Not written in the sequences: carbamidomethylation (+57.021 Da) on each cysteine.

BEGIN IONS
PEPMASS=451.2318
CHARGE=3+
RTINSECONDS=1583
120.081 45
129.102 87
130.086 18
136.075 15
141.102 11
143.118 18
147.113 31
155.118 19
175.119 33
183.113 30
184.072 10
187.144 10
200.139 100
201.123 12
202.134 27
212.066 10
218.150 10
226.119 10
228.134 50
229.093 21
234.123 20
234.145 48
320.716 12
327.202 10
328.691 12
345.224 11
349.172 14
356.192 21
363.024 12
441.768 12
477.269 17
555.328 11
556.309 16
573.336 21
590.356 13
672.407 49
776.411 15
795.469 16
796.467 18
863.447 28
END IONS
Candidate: INNFSADIKDSK
Match confidence: secure, 99%
Chemical formula: C58H94N16O21
Error: -3.2 ppm
Matched intensity: 52%
Cleavages seen: 8 of 11
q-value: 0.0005
Species: Homo sapiens
Stretches of unproven order: I1-N2, N3-F4, A6-D7
What each peak is: y1 = 147.11, y2 = 234.15, y3 = 349.17, y4 = 477.27, y5 = 590.36, y7 = 776.41, y8 = 863.45, b2 = 228.13, y1-H2O = 129.10, y1-NH3 = 130.09, a2 = 200.14, NN internal = 229.09, imm F = 120.08

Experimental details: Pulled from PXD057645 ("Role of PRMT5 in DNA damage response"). Species sampled: Homo sapiens. Protein cleavage by trypsin. The instrument in this experiment was Orbitrap Exploris 240; ions were fragmented by HCD.